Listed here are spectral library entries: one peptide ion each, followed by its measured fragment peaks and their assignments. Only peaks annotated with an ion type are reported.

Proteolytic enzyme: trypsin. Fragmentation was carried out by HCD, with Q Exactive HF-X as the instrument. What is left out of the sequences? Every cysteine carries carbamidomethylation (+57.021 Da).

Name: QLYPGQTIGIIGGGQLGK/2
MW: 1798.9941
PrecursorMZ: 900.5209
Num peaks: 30
129.104 86 y1-H2O
136.078 554 immonium Y
147.115 80 y1
155.085 79 PG internal
204.137 167 y2
214.158 482 a2
224.143 172 b2-H2O
225.126 88 b2-NH3
242.153 851 b2
283.144 342 PGQ internal
317.223 104 y3
384.194 144 PGQT internal
387.208 225 b3-H2O
388.192 122 b3-NH3
405.219 763 b3
497.279 93 PGQTI internal
559.329 86 y6
616.350 463 y7
689.407 92 y15-H2O++
689.901 113 y15-NH3++
698.411 573 y15++
729.436 371 y8
779.944 455 y16++
842.520 79 y9
891.512 340 p-H2O++
1012.629 198 y11
1113.679 260 y12
1298.753 104 y14
1395.815 999 y15
1558.884 110 y16
Estimated probability: 99%